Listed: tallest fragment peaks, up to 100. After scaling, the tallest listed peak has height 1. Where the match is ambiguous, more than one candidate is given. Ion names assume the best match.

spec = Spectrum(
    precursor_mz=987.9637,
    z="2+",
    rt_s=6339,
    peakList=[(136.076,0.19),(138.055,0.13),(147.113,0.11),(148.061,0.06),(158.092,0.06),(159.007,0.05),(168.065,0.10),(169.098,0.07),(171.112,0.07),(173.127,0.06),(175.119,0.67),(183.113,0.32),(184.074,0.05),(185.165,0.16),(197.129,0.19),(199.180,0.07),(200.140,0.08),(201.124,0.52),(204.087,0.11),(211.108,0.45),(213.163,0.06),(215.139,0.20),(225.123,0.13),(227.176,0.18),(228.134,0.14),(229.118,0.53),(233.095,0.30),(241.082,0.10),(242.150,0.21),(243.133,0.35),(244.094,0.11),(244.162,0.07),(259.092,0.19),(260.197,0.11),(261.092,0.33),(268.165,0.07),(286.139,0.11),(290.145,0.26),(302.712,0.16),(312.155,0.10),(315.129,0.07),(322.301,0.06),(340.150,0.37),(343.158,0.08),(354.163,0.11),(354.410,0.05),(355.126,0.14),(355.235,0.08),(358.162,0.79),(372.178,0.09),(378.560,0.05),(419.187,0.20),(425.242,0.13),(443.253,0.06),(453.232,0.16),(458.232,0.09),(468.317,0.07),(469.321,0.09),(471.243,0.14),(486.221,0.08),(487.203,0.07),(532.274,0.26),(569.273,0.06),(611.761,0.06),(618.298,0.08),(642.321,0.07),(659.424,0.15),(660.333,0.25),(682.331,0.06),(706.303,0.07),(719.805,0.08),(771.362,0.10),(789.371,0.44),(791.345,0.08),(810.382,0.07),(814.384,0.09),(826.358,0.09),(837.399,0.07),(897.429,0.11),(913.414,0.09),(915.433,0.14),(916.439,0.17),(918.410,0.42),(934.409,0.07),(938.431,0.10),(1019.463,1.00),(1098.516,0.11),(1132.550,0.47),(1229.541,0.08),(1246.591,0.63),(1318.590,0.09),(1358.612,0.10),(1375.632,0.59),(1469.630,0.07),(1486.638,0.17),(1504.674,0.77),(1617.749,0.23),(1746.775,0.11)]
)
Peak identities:
m/z 175.119: y1+
m/z 290.145: y2+
m/z 419.187: y3+
m/z 532.274: y4+
m/z 660.333: y5+
m/z 789.371: y6+
m/z 918.410: y7+
m/z 1019.463: y8+
m/z 1132.550: y9+
m/z 1246.591: y10+
m/z 1375.632: y11+
m/z 1504.674: y12+
m/z 1617.749: y13+
m/z 1746.775: y14+
m/z 229.118: b2+
m/z 358.162: b3+
m/z 471.243: b4+
m/z 158.092: y1-NH3+
m/z 642.321: y5-H2O+
m/z 771.362: y6-H2O+
m/z 1358.612: y11-NH3+
m/z 211.108: b2-H2O+
m/z 340.150: b3-H2O+
m/z 453.232: b4-H2O+
m/z 826.358: b7-NH3+
m/z 938.431: b8-H2O+
m/z 201.124: a2+
m/z 197.129: internal LT-H2O
m/z 200.140: internal NL-CO
m/z 215.139: internal LT
m/z 225.123: internal EI-H2O
m/z 228.134: internal NL
m/z 241.082: internal EE-H2O
m/z 242.150: internal QL
m/z 243.133: internal EI
m/z 244.094: internal EN
m/z 259.092: internal EE
m/z 354.163: internal EIE-H2O
m/z 372.178: internal EIE
m/z 486.221: internal IEEN
Assignment: EVEIEENLTEEQLEDR
Reliability: 0.99
Next best: none
Chemical formula: C81H131N21O36
Calculated mass: 1973.9066 Da
Precursor mass error: +3.2 ppm
Explained intensity: 66%
Bonds covered: 14 of 15
Protein: Putative rRNA methyltransferase (CELE_H06I04.3, Q9N5N9)
Observed mass: 1973.913 Da
Residues whose order the peaks leave open: E1-V2

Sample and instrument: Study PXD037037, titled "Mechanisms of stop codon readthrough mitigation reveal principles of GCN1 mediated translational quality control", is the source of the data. Species in the dataset: Caenorhabditis elegans and Homo sapiens. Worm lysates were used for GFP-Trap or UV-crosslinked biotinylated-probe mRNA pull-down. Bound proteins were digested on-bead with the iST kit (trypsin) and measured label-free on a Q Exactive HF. The digest was prepared with trypsin. The measurements used Q Exactive HF as the mass spectrometer and HCD for fragmentation.